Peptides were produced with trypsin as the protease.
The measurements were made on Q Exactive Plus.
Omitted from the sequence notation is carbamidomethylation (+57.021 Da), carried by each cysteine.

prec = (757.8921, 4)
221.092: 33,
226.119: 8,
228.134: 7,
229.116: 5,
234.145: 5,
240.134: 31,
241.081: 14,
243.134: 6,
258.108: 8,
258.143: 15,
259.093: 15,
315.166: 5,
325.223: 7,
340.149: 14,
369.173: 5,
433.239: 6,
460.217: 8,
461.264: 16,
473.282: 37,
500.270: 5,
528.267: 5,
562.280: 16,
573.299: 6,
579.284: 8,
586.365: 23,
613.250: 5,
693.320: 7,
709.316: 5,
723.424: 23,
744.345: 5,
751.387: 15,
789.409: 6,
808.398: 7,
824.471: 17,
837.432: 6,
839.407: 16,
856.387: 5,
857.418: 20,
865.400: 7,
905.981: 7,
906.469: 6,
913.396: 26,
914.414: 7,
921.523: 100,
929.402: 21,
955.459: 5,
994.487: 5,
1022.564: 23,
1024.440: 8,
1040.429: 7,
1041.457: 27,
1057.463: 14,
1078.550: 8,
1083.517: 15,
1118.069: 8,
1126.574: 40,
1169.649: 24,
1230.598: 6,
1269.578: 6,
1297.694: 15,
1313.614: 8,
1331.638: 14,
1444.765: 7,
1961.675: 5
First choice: YGLGSLWPGSSLHTQFQFTPTHLGLQR (confidence 0.99)
Calculated mass: 3027.5355 Da; Matched intensity: 57%; Cleavages seen: 12 of 26; Neutral mass: 3027.539 Da
Annotated peaks:
221.09  b2
228.13  int GLG
240.13  int LGS-H2O
258.14  int LGS
315.17  int GLGS
433.24  y11 3+
460.22  b5-H2O
461.26  y8 2+
473.28  y4
573.30  b6-H2O
579.28  int PGSSLH
586.37  y5
723.42  y6
751.39  y20 3+
824.47  y7
837.43  y14 2+
857.42  b16-H2O 2+
921.52  y8
1022.56  y9
1118.07  y20-NH3 2+
1126.57  y20 2+
1169.65  y10
1297.69  y11
1444.77  y12